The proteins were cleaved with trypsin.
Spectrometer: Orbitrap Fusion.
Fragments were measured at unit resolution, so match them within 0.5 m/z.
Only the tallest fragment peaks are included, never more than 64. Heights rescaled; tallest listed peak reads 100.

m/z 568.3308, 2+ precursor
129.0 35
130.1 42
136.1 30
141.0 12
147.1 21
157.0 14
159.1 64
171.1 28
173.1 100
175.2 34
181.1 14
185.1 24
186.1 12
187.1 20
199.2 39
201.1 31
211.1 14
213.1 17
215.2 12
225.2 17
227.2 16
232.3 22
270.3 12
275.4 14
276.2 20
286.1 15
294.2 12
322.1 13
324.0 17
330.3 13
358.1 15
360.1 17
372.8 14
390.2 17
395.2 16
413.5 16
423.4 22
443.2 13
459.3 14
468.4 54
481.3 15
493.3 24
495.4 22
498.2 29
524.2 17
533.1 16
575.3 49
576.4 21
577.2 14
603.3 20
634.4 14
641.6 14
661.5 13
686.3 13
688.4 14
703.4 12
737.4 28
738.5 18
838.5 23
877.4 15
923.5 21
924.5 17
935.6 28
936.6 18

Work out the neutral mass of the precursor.
Subtract 1.00728 from the m/z and multiply the result by 2: 1134.647 Da.

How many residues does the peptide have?
Number of residues: 10.

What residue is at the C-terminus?
K, that is, lysine.

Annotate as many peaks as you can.
147.1 (y1); 493.3 (y4); 737.4 (y6); 838.5 (y7); 935.6 (y8); 468.4 (y8(2+)); 201.1 (b2); 129.0 (y1-H2O); 130.1 (y1-NH3); 173.1 (a2); 738.5 (y6 isotope); 936.6 (y8 isotope)

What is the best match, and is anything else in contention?
SIPTLMAFKK, 99%

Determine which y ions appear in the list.
y1, y4, y6, y7 and y8.